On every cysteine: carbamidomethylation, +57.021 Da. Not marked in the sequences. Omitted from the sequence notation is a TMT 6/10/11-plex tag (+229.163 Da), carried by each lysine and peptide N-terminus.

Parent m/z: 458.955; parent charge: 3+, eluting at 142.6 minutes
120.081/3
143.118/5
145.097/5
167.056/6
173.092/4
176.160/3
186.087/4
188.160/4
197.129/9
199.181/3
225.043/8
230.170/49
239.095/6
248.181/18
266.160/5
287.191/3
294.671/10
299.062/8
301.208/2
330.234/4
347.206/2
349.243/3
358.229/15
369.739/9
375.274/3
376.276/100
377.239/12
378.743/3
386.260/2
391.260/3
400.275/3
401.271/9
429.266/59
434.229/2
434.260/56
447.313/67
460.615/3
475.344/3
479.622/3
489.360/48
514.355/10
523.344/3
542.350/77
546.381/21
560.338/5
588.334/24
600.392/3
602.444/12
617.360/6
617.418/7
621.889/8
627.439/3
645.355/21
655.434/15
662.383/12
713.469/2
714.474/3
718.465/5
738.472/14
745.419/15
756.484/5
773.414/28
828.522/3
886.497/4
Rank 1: FGPGGQLIK
Match probability: 99%
Modifications: only the fixed ones
Share of listed intensity explained: 44%
Bond coverage: 7 of 8
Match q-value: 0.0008
Precursor neutral mass: 1373.843 Da
Order not shown by the fragments: P3-G4
Matched peaks: 120.081 = immonium F; 230.170 = tag ion; 349.243 = a_1; 376.276 = y_1; 377.239 = b_1; 434.260 = b_2; 489.360 = y_2; 560.338 = a_4; 588.334 = b_4; 602.444 = y_3; 617.360 = a_5; 645.355 = b_5; 713.469 = y_4-NH3; 745.419 = a_6; 773.414 = b_6; 886.497 = b_7
Further peaks fit a co-eluting peptide: GAALITAVAK, charge 3, m/z 458.30; its peaks: 358.229 = b_2; 429.266 = b_3; 447.313 = y_2; 542.350 = b_4; 546.381 = y_3; 617.418 = y_4; 655.434 = b_5; 718.465 = y_5; 756.484 = b_6

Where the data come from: Derived from Homo sapiens. The sample: material: lung tissue; clinical group: never-smoker lung adenocarcinoma without EGFR or ALK alteration; extract: tryptic peptides, high-pH reversed-phase fraction, global proteome; fraction: 23. Cleavage enzyme: trypsin. Mass spectrometer Q Exactive, fragmentation HCD.